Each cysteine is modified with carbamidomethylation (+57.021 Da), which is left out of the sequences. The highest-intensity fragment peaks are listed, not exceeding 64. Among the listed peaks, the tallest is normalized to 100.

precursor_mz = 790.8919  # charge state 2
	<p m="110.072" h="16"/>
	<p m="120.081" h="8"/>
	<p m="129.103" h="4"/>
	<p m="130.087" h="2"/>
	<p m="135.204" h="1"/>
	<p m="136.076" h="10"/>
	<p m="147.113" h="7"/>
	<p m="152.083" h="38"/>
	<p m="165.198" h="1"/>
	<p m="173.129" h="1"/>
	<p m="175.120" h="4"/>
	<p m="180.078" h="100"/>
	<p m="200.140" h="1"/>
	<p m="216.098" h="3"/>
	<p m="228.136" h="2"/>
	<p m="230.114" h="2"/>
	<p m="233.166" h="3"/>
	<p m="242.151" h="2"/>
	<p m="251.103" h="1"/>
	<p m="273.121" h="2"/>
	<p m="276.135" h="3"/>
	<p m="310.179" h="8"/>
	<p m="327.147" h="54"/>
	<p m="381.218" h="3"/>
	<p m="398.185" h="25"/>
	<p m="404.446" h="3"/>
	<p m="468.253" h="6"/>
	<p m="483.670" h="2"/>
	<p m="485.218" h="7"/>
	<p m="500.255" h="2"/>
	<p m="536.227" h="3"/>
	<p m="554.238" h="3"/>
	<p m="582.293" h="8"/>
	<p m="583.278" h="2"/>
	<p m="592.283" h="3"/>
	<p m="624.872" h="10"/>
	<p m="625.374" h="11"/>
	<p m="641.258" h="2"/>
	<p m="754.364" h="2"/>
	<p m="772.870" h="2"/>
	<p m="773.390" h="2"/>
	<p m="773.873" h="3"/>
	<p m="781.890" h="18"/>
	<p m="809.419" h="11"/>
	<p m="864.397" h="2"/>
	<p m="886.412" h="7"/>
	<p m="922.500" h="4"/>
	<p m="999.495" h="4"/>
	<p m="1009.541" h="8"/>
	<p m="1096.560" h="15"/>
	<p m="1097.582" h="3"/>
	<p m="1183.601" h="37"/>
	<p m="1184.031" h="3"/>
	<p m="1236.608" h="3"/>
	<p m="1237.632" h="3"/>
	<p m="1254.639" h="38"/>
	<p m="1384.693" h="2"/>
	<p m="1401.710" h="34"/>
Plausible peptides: {"(ac)-HFASSSLNLNSAYK": "high"}
Mods: acetylation on the N-terminus
Elemental formula: C70H105N19O23
Calculated monoisotopic mass: 1579.7631 Da
Error: +3.9 ppm
Bond coverage: 13 of 13
Protein: Nocturnin (NOCT, Q9UK39)
Residues: 336-349
Species: Homo sapiens
Stretches of unproven order: none
What each peak is: 147.113 is y1, 310.179 is y2, 381.218 is y3, 468.253 is y4, 582.293 is y5, 809.419 is y7, 922.500 is y8, 1009.541 is y9, 1096.560 is y10, 1183.601 is y11, 1254.639 is y12, 1401.710 is y13, 180.078 is b1, 327.147 is b2, 398.185 is b3, 485.218 is b4, 886.412 is b8, 999.495 is b9, 500.255 is b9²⁺, 129.103 is y1-H2O, 130.087 is y1-NH3, 1384.693 is y13-NH3, 554.238 is b5-H2O, 754.364 is b7-H2O, 592.283 is b11-NH3²⁺, 152.083 is a1, 781.890 is precursor-H2O²⁺, 200.140 is internal LN-CO, 228.136 is internal LN, 273.121 is internal NSA, 110.072 is H immonium, 120.081 is F immonium, 136.076 is Y immonium

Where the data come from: The origin of the sample is Homo sapiens. The digestion used trypsin. For these spectra the fragmentation method was HCD.